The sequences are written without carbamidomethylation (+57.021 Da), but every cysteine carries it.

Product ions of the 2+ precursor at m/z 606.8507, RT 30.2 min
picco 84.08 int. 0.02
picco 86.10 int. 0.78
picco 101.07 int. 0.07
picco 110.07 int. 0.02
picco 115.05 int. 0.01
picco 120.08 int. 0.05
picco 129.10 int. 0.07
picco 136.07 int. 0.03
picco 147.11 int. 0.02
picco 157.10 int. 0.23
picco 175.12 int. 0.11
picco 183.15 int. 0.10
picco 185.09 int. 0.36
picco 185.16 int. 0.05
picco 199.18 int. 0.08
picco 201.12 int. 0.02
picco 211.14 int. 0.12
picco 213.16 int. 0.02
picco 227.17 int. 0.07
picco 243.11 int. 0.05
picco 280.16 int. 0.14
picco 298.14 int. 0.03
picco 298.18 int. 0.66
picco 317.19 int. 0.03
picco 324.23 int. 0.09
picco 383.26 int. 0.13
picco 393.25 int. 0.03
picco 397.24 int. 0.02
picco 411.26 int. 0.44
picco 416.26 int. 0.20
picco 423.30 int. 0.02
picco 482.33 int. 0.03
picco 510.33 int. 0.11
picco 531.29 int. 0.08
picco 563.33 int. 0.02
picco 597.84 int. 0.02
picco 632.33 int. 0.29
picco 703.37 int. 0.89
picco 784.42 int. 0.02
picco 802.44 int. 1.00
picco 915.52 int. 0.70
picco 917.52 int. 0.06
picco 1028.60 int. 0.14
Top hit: SPILVATDVAAR (confidence 99%)
Mods: none | Molecular formula: C53H93N15O17 | Monoisotopic mass: 1211.6874 Da | Precursor mass error: -0.4 ppm | Explained intensity: 93% | Backbone bonds with an ion: 10 of 11 | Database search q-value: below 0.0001 | Measured neutral mass: 1211.687 Da | Residues the ladder does not order: none
What each peak is:
y1 175.12
y3 317.19
y4 416.26
y5 531.29
y6 632.33
y7 703.37
y8 802.44
y9 915.52
y10 1028.60
y11 2+ 563.33
b2 185.09
b3 298.18
b4 411.26
b5 510.33
y8-H2O 784.42
b3-H2O 280.16
b4-H2O 393.25
a2 157.10
a4 383.26
a5 482.33
internal PI-CO 183.15
internal LV-CO 185.16
internal IL-CO 199.18
internal PI 211.14
internal LV 213.16
internal IL 227.17
internal PIL 324.23
internal PILV 423.30
imm(L/I) 86.10

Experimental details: Source species: Nezara viridula. Proteolytic enzyme: trypsin. For these measurements the instrument was Q Exactive Plus.